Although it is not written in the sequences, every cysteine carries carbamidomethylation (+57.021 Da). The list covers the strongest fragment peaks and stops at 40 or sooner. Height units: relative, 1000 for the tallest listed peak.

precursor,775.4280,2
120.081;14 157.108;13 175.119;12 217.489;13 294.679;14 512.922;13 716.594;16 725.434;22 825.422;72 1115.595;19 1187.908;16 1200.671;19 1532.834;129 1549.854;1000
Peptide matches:
  RQVLLDFENLFR, probability 90%
Monoisotopic mass: 1548.8413 Da | Precursor mass error: +0.1 ppm | Share of listed intensity explained: 84% | Backbone bonds with an ion: 3 of 11 | Observed mass: 1548.841 Da | Order taken from the database: R1-D6, F7-N9, L10-F11
Annotation: 175.119 is y(1), 825.422 is y(6), 725.434 is b(6), 1115.595 is b(9), 157.108 is y(1)-H2O, 1549.854 is precursor, 120.081 is Imm-F

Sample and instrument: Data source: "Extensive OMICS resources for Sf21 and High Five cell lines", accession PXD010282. The study covers Spodoptera frugiperda and Trichoplusia ni. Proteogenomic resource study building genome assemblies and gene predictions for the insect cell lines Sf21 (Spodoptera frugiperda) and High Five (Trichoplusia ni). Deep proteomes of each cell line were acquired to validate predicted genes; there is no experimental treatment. Sample conditions: strain: High Five; material: cells; extract: tryptic peptides, high pH reversed-phase prefractionated; method: MaxQuant Andromeda peak list, HCD FTMS. Digestion protease: trypsin. These are deconvoluted peaks, so an ion of higher charge, the precursor included, can appear at its 1+ m/z.